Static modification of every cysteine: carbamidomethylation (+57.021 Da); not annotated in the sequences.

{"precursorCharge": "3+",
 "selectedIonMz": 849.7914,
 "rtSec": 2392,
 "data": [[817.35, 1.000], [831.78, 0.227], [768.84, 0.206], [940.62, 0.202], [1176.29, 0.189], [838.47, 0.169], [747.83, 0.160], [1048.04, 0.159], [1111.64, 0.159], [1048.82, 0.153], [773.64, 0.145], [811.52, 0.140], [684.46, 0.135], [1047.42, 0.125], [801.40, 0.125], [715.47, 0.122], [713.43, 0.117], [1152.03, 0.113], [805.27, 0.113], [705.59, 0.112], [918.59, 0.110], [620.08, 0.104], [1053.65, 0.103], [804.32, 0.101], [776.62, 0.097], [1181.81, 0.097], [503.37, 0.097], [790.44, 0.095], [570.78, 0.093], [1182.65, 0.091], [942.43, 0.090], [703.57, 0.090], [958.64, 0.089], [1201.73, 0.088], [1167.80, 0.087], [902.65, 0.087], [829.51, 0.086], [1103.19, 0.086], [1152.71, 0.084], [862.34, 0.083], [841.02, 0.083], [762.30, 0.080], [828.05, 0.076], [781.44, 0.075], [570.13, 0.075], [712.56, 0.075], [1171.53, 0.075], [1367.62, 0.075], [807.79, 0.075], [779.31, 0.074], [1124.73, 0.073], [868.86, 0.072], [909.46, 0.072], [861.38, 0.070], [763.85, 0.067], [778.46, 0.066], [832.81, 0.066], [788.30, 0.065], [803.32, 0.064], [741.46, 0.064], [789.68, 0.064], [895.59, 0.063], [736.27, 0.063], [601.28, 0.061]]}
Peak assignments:
503.37 y4
713.43 y6 +PL
940.62 y8 +NI
1053.65 y9 +I
1124.73 y10 +A
1181.81 y11 +G
773.64 y14²⁺ +HVQ
838.47 y15²⁺ +E
1048.04 y18²⁺ +YQQ
1111.64 y19²⁺ +Q
741.46 y19³⁺
1176.29 y20²⁺ +E
620.08 b10²⁺
712.56 b12²⁺ +QG
747.83 b13²⁺ +A
804.32 b14²⁺ +I
861.38 b15²⁺ +N
1152.03 b20²⁺
801.40 b21³⁺ +V
1182.65 y11 isotope
Suggested sequence: VPEQYQQEHVQGAINIPLKEVK
ID confidence: very strong
Modified residues: none; Molecular formula: C114H183N31O35; Mass error: +1.2 ppm; Explained intensity: 32%; Protein: Thiosulfate sulfurtransferase PspE (pspE, P23857); Precursor neutral mass: 2546.352 Da; Stretches of unproven order: V1-P2, Y5-Q7, H9-V10, P17-L18, K19-E20

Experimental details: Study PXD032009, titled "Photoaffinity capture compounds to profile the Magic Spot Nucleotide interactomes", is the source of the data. The study's record names Escherichia coli and Salmonella enterica subsp. enterica serovar Typhimurium. Enzyme: trypsin. The fragment scans are low resolution (about ±0.5 m/z).